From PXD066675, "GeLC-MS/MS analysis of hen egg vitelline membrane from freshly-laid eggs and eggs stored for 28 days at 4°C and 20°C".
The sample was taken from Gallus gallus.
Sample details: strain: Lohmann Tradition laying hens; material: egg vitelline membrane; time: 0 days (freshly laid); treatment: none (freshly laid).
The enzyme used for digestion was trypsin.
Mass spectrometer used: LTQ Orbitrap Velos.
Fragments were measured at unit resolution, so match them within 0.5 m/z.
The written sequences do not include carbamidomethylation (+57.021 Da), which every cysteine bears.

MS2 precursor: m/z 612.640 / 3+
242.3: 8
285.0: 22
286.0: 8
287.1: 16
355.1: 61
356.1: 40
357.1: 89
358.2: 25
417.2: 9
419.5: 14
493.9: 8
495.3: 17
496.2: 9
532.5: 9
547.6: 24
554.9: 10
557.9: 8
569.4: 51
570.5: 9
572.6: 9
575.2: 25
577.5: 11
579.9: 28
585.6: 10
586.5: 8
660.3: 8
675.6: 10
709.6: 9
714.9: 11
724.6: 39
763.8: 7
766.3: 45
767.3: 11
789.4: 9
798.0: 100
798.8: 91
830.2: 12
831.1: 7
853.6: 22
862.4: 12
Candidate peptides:
1. IQM[Oxidation]NQSEGKEKQPFR (99%)
Modifications: oxidation on M3
Formula: C77H126N24O26S
Bond coverage: 6 of 14
Annotation:
y13(2+): 798.0
y12(2+): 724.6
y4: 547.6
y3: 419.5
y14(2+): 862.4
y5: 675.6
b10-H2O(2+): 572.6
b12(2+): 709.6
b2: 242.3